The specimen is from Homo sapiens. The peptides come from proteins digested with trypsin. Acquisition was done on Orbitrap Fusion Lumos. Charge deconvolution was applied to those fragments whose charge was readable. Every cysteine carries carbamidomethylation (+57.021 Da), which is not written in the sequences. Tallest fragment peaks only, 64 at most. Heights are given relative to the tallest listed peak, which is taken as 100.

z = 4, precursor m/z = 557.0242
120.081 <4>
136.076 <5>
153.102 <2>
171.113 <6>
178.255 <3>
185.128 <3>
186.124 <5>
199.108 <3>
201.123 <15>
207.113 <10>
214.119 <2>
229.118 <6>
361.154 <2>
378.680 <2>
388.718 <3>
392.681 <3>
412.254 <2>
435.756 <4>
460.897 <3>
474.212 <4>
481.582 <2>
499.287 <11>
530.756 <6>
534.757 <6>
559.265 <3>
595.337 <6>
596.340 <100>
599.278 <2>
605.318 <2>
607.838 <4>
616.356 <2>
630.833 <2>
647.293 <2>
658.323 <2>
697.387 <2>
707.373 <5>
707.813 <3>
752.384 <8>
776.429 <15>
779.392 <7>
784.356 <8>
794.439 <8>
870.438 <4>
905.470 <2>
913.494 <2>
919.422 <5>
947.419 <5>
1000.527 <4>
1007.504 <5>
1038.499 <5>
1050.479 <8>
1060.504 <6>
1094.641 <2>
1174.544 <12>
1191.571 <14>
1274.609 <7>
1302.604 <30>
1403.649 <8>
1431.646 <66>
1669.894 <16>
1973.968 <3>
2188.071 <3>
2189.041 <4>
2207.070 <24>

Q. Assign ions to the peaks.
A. y1 185.128, y3 412.254, y4 499.287, y5 596.340, y6 697.387, y7 794.439, b5 647.293, b6 784.356, b6++ 392.681, b7 947.419, b7++ 474.212, b8 1060.504, b8++ 530.756, b9++ 559.265, b10 1174.544, b11 1302.604, b12 1431.646, y7-H2O 776.429, y7-H2O++ 388.718, y8-H2O 905.470, y12-H2O++ 630.833, y17-NH3 1973.968, b12-NH3++ 707.813, a2 207.113, a7 919.422, a11 1274.609, a12 1403.649, LG internal 171.113, PT internal 199.108, immonium F 120.081, immonium Y 136.076

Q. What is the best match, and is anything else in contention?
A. SFFHQHYLGGQEPTPSNIR(+10.01), probability 99%